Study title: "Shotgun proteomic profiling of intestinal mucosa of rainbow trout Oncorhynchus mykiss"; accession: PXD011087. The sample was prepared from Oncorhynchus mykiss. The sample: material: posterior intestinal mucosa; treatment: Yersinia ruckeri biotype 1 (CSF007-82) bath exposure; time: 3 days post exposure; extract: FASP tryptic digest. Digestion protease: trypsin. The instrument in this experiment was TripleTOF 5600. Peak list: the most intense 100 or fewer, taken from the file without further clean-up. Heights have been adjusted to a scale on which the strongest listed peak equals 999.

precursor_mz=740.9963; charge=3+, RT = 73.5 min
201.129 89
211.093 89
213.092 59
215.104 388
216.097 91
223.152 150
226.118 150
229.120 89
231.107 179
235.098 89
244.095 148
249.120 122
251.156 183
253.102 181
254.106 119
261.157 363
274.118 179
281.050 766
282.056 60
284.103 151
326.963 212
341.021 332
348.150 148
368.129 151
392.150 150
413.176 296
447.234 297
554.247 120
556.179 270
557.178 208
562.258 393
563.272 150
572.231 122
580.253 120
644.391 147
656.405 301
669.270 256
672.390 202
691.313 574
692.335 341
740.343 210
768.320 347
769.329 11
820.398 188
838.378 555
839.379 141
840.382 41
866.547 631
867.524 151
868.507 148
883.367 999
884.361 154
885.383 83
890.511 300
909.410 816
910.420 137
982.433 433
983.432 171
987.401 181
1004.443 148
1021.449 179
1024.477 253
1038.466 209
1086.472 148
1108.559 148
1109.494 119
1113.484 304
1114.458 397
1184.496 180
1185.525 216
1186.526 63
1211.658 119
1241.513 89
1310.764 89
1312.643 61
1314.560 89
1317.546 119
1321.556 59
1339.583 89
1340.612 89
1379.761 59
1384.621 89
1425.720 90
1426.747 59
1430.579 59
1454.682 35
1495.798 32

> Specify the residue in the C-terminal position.
That is lysine (K).

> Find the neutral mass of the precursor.
2219.967 Da, from (m/z − 1.00728) × 3.

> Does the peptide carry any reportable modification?
No, none.

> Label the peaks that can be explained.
[(261.157, "y2 +NK"), (447.234, "y3 +W"), (562.258, "y4 +D"), (691.313, "y5 +E"), (838.378, "y6 +F"), (909.410, "y7 +A"), (215.104, "b2 +DV"), (768.320, "b7"), (883.367, "b8 +D"), (982.433, "b9 +V"), (1113.484, "b10 +M"), (1184.496, "b11 +A"), (740.343, "a7"), (392.150, "int. FED"), (769.329, "b7+i"), (839.379, "y6+i"), (840.382, "y6+2i"), (910.420, "y7+i"), (983.432, "b9+i")]

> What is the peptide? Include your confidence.
DVLGMDHDVMAQAFEDWNK (99%)

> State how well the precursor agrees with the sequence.
Since the calculated m/z is 740.9945, the error works out to +2.5 ppm.

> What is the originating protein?
6-phosphogluconate dehydrogenase, decarboxylating (GSONMT00001777001, A0A060WX43), residues 207 to 225.

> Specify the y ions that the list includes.
y2, y3, y4, y5, y6 and y7.